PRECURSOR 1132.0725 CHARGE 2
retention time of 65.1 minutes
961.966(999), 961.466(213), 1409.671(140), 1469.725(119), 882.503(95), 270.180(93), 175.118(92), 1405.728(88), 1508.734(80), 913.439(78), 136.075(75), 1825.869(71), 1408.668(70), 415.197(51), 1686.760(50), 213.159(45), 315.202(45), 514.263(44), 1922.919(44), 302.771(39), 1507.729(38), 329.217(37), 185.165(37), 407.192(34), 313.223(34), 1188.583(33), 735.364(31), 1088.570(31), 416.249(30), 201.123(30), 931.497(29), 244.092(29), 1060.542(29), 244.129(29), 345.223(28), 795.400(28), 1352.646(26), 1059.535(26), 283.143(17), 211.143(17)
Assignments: 175.118: y1 +R; 345.223: y3 +AV; 931.497: y9; 1060.542: y10 +Q[Deamidated]; 1352.646: y12 +YE; 1409.671: y13 +G; 1508.734: y14 +V; 1825.869: y17 +PGY; 913.439: y17++; 1922.919: y18 +P; 961.966: y18++; 213.159: b2 +LV; 270.180: b3 +G; 185.165: a2; 415.197: internal PPGY; 136.075: immonium Y
Suggested sequence: LVGAPPGYVGYEQ[Deamidated]GGQ[Deamidated]LTEAVR (probable)
Monoisotopic mass: 2262.1168 Da
Precursor mass error: +6.0 ppm
Bond coverage: 11 of 21
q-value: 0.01
Neutral mass: 2262.130 Da
Residues whose order the peaks leave open: L1-V2, P6-Y8, Y11-E12, G14-E19, A20-V21

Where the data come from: Recorded for this sample: organism: Homo sapiens (ancient); material: dental calculus; extract: demineralized, SP3 protein extraction. Protease for the digest: trypsin. MS instrument: Q Exactive.